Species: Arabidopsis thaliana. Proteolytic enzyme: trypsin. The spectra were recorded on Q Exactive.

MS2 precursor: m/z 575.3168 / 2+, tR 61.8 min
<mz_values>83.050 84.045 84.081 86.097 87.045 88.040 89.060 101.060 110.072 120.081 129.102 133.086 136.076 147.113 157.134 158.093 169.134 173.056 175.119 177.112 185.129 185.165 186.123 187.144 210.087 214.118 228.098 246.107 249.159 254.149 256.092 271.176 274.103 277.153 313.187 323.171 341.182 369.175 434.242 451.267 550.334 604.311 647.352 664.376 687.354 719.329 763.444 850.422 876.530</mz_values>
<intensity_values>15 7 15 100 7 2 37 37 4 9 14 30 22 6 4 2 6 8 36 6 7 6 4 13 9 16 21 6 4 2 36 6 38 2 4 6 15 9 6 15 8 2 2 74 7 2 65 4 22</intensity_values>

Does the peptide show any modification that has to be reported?
No modification to report.

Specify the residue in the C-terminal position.
Arginine [R].

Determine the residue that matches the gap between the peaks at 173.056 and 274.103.
Gap 101.047: threonine (T), residue mass 101.048.

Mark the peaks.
{"immonium L/I": 86.097, "a1": 88.040, "immonium Y": 136.076, "y1-NH3": 158.093, "b2": 173.056, "y1": 175.119, "internal VN-CO": 186.123, "internal VN": 214.118, "a3": 246.107, "internal YL-CO": 249.159, "b3-H2O": 256.092, "y2-NH3": 271.176, "b3": 274.103, "internal YL": 277.153, "internal VNV": 313.187, "b4-H2O": 369.175, "y3-NH3": 434.242, "y3": 451.267, "y4": 550.334, "y5-NH3": 647.352, "y5": 664.376, "y6": 763.444, "y7": 876.530}

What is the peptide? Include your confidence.
1. DGTLVNVYLR [0.99]

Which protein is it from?
UDP-N-acetylglucosamine--dolichyl-phosphate N-acetylglucosaminephosphotransferase (AN1_LOCUS10645, A0A654F268), residues 385 to 394; it is shared, with other genes numbering 4.

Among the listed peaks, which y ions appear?
y1, y3, y4, y5, y6 and y7.

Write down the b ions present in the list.
b2 and b3.